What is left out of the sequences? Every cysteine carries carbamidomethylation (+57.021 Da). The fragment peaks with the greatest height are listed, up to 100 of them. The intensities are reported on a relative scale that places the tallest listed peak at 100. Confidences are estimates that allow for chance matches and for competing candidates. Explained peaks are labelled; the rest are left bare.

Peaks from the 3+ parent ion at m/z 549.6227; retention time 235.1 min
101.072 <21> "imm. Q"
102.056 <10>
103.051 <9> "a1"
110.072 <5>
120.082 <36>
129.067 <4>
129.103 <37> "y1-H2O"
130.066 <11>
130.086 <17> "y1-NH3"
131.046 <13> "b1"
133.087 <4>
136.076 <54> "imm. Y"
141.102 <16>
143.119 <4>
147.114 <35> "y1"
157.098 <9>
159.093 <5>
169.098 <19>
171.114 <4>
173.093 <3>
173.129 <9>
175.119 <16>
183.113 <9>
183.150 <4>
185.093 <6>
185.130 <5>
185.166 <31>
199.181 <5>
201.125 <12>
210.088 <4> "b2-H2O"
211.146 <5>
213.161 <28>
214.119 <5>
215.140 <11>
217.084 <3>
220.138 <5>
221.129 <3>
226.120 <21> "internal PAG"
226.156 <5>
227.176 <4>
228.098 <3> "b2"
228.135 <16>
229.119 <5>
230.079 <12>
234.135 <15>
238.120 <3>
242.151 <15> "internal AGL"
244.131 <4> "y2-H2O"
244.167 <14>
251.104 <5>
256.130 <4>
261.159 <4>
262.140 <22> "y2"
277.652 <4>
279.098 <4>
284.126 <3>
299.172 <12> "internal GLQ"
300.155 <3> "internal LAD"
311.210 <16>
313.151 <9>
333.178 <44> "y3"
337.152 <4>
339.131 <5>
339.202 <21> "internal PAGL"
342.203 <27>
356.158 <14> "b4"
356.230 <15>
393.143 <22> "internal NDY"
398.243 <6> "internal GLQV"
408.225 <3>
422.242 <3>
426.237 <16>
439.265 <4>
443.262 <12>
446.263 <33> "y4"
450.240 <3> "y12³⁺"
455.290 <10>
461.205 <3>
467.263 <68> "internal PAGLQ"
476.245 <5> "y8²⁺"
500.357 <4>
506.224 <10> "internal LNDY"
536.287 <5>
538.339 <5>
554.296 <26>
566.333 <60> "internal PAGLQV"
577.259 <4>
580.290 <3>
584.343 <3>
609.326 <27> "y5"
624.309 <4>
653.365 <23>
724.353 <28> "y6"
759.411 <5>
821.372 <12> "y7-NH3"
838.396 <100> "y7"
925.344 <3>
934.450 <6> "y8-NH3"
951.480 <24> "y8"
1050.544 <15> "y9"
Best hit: [+43.0058]-SPAGLQVLNDYLADK - confident
Modifications: carbamylation on the N-terminus | Calculated monoisotopic mass: 1645.8312 Da | Precursor error: +9.2 ppm | Protein match: Elongation factor 1-beta (EEF1B2, P24534) | Position in protein: 8-22 | Observed mass: 1645.846 Da | Stretches of unproven order: L5-Q6

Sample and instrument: Sampled organism(s): Homo sapiens. Conditions of this sample: material: cell line; strain: TYKNU. The sample was digested using trypsin. Ions fragmented via HCD.